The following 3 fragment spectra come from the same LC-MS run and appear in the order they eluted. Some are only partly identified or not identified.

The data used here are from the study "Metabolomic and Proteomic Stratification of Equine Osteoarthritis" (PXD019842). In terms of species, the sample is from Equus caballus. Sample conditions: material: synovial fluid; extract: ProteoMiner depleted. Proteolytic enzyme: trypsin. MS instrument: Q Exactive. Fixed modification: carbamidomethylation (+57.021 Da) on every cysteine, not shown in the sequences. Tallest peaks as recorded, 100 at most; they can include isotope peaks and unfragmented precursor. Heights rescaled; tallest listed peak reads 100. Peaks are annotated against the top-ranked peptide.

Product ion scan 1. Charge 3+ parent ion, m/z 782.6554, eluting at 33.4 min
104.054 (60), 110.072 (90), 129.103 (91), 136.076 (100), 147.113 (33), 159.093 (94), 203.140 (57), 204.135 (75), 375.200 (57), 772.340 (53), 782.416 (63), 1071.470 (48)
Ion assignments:
* 104.054 = imm. M
* 129.103 = y1-H2O
* 147.113 = y1
* 159.093 = imm. W
* 204.135 = y2
* 772.340 = b6
* 1071.470 = b9
Rank 1: WDRQGENGQM[+15.9949]MSCTCLGN[+0.9840]GK
Match probability: 0.45
Other possibilities: WDRQGEN[+0.9840]GQM[+15.9949]MSCTCLGNGK - 0.15
Measured neutral mass: 2344.944 Da

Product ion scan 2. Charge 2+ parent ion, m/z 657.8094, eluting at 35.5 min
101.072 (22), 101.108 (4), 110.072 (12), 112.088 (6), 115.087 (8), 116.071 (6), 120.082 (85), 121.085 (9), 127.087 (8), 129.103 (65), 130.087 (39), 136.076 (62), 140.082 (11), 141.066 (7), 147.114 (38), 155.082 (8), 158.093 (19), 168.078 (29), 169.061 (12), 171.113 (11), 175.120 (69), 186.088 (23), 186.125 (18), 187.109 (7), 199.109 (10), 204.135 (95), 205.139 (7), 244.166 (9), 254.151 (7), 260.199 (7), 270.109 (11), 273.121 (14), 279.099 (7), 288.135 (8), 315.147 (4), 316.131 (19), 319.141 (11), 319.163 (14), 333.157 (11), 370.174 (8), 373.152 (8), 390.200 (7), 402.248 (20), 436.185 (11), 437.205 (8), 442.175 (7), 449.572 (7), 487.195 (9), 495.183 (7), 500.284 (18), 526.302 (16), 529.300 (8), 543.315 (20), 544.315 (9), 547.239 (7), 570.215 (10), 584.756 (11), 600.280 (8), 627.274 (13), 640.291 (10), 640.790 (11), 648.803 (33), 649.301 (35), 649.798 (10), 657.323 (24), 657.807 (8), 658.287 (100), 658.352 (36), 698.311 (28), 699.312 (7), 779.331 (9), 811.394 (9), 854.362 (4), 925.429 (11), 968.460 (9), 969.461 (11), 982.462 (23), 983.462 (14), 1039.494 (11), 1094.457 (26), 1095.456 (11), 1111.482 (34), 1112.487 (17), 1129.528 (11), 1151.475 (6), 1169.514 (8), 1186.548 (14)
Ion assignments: nothing assigned
Rank 1: unassigned
Measured neutral mass: 1313.604 Da

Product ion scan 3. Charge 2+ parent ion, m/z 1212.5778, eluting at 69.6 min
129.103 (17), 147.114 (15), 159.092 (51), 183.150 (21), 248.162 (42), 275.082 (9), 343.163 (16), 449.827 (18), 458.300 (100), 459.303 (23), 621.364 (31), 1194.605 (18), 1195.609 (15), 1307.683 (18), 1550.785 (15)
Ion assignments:
* 129.103 = y1-H2O
* 147.114 = y1
* 159.092 = imm. W
* 248.162 = y2
* 275.082 = internal-CN
* 343.163 = b4
* 458.300 = y4
* 459.303 = y4 13C
* 621.364 = y5
* 1194.605 = y11
* 1195.609 = y11 13C
* 1307.683 = y12
* 1550.785 = y14
Rank 1: GGLDWCNAGWLSDGSVQYPITK
Match probability: 0.90
Elemental formula: C108H158N28O34S | Measured neutral mass: 2423.141 Da | Order taken from the database: G1-D4, W5-A8, G9-W10, S12-Q17, P19-I20